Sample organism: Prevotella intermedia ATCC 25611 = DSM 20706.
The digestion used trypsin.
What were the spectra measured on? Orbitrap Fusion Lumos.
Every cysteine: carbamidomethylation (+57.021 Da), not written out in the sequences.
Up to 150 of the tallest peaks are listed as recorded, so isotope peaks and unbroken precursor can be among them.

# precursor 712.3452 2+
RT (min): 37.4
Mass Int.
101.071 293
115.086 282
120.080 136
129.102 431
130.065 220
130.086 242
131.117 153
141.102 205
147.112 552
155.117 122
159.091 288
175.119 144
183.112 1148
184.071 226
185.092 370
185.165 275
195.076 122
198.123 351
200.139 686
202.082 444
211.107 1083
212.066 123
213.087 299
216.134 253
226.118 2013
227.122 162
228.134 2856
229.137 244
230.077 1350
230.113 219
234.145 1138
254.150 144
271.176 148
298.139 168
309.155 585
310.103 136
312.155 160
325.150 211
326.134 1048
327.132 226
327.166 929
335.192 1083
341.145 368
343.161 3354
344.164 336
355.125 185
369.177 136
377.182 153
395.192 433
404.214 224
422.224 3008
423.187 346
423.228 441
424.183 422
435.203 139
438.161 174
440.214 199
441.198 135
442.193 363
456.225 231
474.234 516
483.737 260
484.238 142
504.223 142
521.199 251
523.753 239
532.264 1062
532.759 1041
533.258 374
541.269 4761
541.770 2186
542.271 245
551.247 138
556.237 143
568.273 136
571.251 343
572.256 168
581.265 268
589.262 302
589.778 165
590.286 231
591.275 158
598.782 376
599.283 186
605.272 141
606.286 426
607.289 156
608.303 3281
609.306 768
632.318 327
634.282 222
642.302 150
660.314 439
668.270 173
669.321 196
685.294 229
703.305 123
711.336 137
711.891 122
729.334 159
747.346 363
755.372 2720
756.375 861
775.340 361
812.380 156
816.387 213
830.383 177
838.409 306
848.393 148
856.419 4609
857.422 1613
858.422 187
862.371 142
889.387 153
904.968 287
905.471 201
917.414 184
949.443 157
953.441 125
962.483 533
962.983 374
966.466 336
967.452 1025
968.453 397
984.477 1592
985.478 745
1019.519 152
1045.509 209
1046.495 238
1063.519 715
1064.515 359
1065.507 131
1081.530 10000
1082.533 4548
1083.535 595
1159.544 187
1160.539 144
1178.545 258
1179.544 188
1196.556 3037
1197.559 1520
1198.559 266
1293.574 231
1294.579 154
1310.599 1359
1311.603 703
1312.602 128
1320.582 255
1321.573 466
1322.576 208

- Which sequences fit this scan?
  INDPQTFWSTSK
Chance of being right: 0.99

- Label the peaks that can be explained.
  1081.530 y9, 541.269 y9^2+, 856.419 y7, 1082.533 y9 13C, 343.161 b3, 608.303 y5, 1196.556 y10, 422.224 y4, 228.134 b2, 755.372 y6, 541.770 y9^2+ 13C, 226.118 internal PQ, 857.422 y7 13C, 984.477 y8, 1197.559 y10 13C, 1310.599 y11, 230.077 internal ND, 234.145 y2, 211.107 b2-NH3, 335.192 y3, 532.264 y9-H2O^2+, 326.134 b3-NH3, 967.452 y8-NH3, 327.166 internal PQT, 756.375 y6 13C, 609.306 y5 13C, 985.478 y8 13C, 1063.519 y9-H2O, 1311.603 y11 13C, 200.139 a2, 1083.535 y9 13C2, 309.155 internal PQT-H2O, 147.112 y1, 474.234 internal PQTF, 202.082 internal ND-CO, 423.228 y4 13C, 660.314 internal PQTFW, 129.102 y1-H2O, 968.453 y8-NH3 13C, 598.782 y10^2+, 185.092 internal DP-CO, 341.145 internal DPQ, 747.346 internal PQTFWS, 442.193 internal DPQT, 1064.515 y9-H2O 13C, 198.123 internal PQ-CO, 423.187 b4-NH3, 344.164 b3 13C, 966.466 y8-H2O, 838.409 y7-H2O, 213.087 internal DP, 101.071 immonium Q, 159.091 immonium W, 1198.559 y10 13C2, 483.737 y8-H2O^2+, 1178.545 y10-H2O, 216.134 y2-H2O, 542.271 y9^2+ 13C2, 229.137 b2 13C, 130.086 y1-NH3, 1293.574 y11-NH3, 327.132 internal NDP, 404.214 y4-H2O, 230.113 internal QT, 816.387 b7, 325.150 b3-H2O, 440.214 b4, 669.321 b6, 1179.544 y10-H2O 13C, 858.422 y7 13C2, 599.283 y10^2+ 13C, 589.778 y10-H2O^2+, 227.122 internal PQ 13C, 591.275 y5-NH3, 1294.579 y11-NH3 13C, 377.182 internal QTF, 484.238 y8-H2O^2+ 13C, 435.203 internal TFW, 551.247 b5-NH3, 568.273 b5, 120.080 immonium F, 1312.602 y11 13C2

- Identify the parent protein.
  Phosphonate ABC transporter phosphate-binding periplasmic component (CTI18_05415, A0A1P8JM30), residues 284 to 295; the same sequence is also encoded elsewhere (other genes: 5).

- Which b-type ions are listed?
  b2, b3, b4, b5, b6 and b7.

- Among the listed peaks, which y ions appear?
  y1, y2, y3, y4, y5, y6, y7, y8, y9, y10 and y11.